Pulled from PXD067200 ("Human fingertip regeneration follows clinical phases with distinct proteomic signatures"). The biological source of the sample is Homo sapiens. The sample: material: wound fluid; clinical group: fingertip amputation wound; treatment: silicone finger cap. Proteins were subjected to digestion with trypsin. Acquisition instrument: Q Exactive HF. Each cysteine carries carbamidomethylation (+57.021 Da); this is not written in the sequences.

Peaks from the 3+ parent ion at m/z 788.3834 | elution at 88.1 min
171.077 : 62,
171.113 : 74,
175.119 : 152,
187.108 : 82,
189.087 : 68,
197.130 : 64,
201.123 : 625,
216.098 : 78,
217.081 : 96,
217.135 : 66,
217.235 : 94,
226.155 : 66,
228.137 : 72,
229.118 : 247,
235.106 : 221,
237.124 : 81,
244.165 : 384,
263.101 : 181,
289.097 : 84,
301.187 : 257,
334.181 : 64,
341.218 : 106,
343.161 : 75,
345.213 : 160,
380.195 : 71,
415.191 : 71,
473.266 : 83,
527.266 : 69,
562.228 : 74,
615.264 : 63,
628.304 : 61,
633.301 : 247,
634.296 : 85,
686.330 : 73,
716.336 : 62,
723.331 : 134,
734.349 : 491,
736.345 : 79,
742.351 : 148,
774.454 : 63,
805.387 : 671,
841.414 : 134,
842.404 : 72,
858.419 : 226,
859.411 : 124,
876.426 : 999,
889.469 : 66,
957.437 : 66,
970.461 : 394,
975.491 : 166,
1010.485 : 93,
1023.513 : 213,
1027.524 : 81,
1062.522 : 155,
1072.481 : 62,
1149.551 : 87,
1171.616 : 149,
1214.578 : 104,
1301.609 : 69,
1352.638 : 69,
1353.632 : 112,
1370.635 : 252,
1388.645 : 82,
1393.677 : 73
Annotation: 244.165 y2+, 345.213 y3+, 473.266 y4+, 633.301 y5+, 734.349 y6+, 805.387 y7+, 876.426 y8+, 975.491 y9+, 1062.522 y10+, 1149.551 y11+, 1393.677 y13+, 229.118 b2+, 343.161 b3+, 841.414 b7+, 970.461 b8+, 1214.578 b10+, 1301.609 b11+, 1388.645 b12+, 226.155 y2-H2O+, 228.137 y4-H2O++, 716.336 y6-H2O+, 858.419 y8-H2O+, 1370.635 b12-H2O+, 201.123 a2+, 171.113 int(VA), 187.108 int(SV), 216.098 int(NT), 235.106 int(FS), 289.097 int(CQ), 380.195 int(LHE)
Suggested sequence: DLNTFLHEPFSSVAATCQTPK (prob. 99%)
Molecular formula: C104H159N27O34S
Precursor error: +0.9 ppm
Matched intensity: 66%
Source protein: Ribonuclease 7 (RNASE7, Q9H1E1)
Residues: 67-87
Taxon: Homo sapiens
Precursor neutral mass: 2362.128 Da